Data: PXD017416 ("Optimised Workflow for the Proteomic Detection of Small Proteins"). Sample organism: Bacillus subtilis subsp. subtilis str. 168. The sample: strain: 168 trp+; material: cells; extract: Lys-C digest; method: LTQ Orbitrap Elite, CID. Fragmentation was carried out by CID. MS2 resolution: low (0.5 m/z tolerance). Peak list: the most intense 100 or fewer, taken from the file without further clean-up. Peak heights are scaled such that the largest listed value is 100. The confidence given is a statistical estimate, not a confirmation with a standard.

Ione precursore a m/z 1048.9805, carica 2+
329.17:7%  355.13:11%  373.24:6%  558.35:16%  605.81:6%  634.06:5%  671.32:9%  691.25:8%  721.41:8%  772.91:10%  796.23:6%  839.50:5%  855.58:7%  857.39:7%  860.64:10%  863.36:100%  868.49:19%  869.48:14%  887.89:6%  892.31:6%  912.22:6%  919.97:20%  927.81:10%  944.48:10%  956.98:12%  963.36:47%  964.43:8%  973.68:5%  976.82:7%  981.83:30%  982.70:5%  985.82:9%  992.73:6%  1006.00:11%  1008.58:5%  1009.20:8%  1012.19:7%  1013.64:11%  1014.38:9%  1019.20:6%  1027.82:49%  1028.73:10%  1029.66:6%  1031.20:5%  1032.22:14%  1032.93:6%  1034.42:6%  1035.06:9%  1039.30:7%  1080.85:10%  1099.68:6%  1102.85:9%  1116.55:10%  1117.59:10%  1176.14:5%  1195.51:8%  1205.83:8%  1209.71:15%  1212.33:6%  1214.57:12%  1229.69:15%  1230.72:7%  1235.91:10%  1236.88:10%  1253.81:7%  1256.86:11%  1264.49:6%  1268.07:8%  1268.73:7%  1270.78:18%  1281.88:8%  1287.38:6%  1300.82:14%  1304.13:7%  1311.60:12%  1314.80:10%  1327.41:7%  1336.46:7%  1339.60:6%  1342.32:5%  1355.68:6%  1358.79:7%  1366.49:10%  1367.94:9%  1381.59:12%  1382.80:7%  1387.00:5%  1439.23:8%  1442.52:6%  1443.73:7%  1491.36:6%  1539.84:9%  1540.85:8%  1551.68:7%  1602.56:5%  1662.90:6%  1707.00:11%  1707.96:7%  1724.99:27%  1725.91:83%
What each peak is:
558.35 → y4
721.41 → y5 +Y
868.49 → y6 +F
981.83 → y7 +L
1080.85 → y8 +V
634.06 → y10 2+ +AD
1381.59 → y11 +D
1724.99 → y14 +PDM
863.36 → y14 2+
963.36 → y16 2+ +SI
373.24 → b3 +[Carbamyl]-ESI
1116.55 → b10
1229.69 → b11 +L
1539.84 → b13 +FY
355.13 → b3-H2O
1358.79 → b12-H2O
982.70 → y7 isotope
1230.72 → b11 isotope
1540.85 → b13 isotope
Hits:
  [Carbamyl]-ESIPDMDADVLFYFTYK	0.85
  anything else	0.15
Intensity explained: 31%; Backbone bonds with an ion: 9 of 16; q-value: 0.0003; Protein match: Probable siderophore-binding lipoprotein YfiY (yfiY, O31567); Residues: 246-262; Taxon: Bacillus subtilis; Observed mass: 2095.946 Da